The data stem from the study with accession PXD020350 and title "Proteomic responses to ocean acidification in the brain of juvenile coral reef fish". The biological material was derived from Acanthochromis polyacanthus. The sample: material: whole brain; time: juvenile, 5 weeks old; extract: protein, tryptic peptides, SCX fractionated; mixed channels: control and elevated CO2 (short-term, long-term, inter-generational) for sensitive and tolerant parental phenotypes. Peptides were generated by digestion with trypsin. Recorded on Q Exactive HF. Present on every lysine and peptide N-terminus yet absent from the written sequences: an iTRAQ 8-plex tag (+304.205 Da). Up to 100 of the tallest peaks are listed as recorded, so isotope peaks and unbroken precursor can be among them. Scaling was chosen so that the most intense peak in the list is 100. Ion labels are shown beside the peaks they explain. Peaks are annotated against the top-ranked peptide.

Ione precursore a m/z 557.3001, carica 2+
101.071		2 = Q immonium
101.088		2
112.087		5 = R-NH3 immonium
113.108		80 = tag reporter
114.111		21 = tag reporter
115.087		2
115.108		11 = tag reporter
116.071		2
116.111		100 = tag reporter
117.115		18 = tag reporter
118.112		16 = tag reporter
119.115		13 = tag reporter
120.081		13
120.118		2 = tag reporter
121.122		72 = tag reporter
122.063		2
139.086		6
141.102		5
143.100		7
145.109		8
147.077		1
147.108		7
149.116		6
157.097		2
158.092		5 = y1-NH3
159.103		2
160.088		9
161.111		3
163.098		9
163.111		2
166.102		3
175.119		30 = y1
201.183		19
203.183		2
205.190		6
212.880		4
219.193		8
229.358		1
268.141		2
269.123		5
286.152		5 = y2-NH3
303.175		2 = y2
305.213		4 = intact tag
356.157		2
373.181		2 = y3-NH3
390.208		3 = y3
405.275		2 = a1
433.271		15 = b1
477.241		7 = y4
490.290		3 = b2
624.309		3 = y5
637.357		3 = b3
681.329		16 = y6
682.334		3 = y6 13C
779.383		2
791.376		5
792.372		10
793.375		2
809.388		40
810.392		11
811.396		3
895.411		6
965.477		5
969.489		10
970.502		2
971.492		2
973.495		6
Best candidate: QGFSSQR (very strong, 99%)
Precursor error: -2.2 ppm | Bond coverage: 6 of 6 | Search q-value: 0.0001 | Protein match: Adenylyl cyclase-associated protein (A0A3Q1GGP0) | Residues: 74-80 | Protein's organism: Acanthochromis polyacanthus | Measured neutral mass: 1112.586 Da | Stretches of unproven order: none